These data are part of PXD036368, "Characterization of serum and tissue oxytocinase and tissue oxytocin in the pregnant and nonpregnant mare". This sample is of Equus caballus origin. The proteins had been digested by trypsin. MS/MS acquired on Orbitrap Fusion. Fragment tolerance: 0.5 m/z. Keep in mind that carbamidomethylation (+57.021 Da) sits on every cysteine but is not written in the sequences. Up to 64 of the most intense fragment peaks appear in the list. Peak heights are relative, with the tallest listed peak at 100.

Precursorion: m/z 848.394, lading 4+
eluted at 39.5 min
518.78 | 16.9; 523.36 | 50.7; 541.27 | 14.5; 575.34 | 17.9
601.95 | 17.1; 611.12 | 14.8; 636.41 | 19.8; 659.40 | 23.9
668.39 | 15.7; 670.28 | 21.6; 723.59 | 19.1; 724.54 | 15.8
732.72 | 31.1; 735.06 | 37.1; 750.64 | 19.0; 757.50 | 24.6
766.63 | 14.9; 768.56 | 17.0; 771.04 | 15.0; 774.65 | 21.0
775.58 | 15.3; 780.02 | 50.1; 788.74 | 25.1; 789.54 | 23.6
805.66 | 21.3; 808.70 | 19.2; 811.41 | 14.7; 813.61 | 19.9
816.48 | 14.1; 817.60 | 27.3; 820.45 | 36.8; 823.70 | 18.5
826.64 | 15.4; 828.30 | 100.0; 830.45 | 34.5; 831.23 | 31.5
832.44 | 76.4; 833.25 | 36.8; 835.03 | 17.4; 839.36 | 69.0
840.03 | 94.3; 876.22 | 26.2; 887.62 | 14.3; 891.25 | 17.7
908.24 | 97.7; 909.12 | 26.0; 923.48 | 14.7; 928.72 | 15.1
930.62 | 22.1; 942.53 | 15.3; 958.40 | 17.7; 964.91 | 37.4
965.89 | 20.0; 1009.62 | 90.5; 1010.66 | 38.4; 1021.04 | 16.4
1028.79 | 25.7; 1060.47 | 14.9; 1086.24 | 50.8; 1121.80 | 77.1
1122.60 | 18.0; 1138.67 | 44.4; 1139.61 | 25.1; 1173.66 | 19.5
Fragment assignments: 757.50 = y6, 908.24 = y15++, 1028.79 = y17++, 1086.24 = y18++, 1121.80 = y19++, 518.78 = b9++, 575.34 = b10++, 668.39 = b12++, 817.60 = b15++, 964.91 = y16++ or b17++
What it could be:
1. EGSSHSWQHIADQIGM[Oxidation]FCFTGLKPEQVER 0.90
Mods: oxidation on M16
Theoretical neutral mass: 3389.5557 Da
Bonds covered: 7 of 28
Measured neutral mass: 3389.547 Da
Order taken from the database: E1-H9, Q13-I14, M16-K23, P24-R29